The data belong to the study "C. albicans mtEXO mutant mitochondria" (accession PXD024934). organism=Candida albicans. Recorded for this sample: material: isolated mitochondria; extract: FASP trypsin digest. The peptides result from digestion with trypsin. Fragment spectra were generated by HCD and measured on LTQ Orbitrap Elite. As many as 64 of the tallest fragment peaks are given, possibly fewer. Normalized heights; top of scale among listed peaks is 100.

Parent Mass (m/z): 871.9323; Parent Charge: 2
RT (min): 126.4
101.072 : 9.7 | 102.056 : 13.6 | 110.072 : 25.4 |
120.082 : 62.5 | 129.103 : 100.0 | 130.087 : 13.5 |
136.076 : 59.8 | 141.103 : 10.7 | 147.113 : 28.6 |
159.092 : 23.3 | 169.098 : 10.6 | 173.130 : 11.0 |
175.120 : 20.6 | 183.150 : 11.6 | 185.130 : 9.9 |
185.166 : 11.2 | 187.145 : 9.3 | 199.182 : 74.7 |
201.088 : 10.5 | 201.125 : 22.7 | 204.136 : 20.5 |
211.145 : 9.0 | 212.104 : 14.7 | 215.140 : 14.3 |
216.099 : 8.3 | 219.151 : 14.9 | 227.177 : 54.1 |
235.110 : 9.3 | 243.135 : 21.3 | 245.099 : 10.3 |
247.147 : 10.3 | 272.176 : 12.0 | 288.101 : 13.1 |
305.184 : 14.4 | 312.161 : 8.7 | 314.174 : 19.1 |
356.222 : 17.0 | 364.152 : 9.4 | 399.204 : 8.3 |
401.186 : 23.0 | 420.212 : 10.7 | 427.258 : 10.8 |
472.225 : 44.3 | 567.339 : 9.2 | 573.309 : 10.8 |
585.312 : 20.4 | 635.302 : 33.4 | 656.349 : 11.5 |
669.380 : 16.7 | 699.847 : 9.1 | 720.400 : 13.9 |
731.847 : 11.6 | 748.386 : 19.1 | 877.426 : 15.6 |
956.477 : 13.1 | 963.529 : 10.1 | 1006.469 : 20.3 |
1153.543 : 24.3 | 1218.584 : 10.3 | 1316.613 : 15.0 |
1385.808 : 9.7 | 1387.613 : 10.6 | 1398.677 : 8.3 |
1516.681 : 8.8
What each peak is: 129.103 = y1-H2O, 199.182 = a2, 120.082 = Imm-F, 136.076 = Imm-Y, 227.177 = b2, 635.302 = y6, 147.113 = y1, 1153.543 = y10, 201.125 = IS internal, 243.135 = LE internal, 204.136 = y2, 1006.469 = y9, 314.174 = LEA internal, 748.386 = y7, 356.222 = b3, 877.426 = y8, 1316.613 = y11, 305.184 = y3, 215.140 = LE-CO internal, 102.056 = Imm-E, 130.087 = y1-NH3, 173.130 = IS-CO internal, 427.258 = b4, 420.212 = y4, 201.088 = EA internal, 101.072 = Imm-Q, 364.152 = EAY internal, 235.110 = AY internal, 1516.681 = y13, 216.099 = SQ internal
Sequences that fit: {"LLEAYFEEISQDTGK": "almost certain, 99%"}
Mods: none | Formula: C78H119N17O28 | Calculated mass: 1741.8410 Da | Precursor error: +5.2 ppm | Matched intensity: 62% | Bond coverage: 12 of 14 | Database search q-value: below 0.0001 | Neutral mass: 1741.850 Da | Residues the ladder does not order: S10-Q11